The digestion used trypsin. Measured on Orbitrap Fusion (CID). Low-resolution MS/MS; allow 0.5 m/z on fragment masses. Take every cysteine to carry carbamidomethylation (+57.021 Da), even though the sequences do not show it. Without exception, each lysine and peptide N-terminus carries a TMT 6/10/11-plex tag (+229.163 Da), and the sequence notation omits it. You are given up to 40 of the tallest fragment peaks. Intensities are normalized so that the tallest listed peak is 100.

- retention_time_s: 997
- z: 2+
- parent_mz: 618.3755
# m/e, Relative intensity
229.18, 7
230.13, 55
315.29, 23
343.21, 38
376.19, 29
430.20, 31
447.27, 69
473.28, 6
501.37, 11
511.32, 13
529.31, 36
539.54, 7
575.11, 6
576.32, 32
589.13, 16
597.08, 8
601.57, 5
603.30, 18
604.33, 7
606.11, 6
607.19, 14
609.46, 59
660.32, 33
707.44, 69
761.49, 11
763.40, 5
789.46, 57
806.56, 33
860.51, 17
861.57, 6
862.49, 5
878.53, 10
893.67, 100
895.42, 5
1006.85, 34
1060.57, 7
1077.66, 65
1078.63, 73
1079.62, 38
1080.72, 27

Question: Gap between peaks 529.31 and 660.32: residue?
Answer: The step is 131.01; methionine (M) has residue mass 131.04 and matches it.

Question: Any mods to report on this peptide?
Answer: No modifications to list.

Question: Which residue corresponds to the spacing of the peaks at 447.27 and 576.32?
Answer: The gap comes to 129.05. The residue that fits is glutamate (E), residue mass 129.04.

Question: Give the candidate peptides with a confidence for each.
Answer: LSVMEAK (secure)

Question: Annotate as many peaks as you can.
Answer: 315.29 a1, 343.21 b1, 376.19 y1, 430.20 b2, 447.27 y2, 501.37 a3, 511.32 b3-H2O, 529.31 b3, 576.32 y3, 609.46 precursor-H2O²⁺, 660.32 b4, 707.44 y4, 761.49 a5, 789.46 b5, 806.56 y5, 860.51 b6, 861.57 b6+i, 893.67 y6

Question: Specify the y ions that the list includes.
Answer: y1, y2, y3, y4, y5 and y6.

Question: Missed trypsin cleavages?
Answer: The peptide contains none.

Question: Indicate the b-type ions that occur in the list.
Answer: b1, b2, b3, b4, b5 and b6.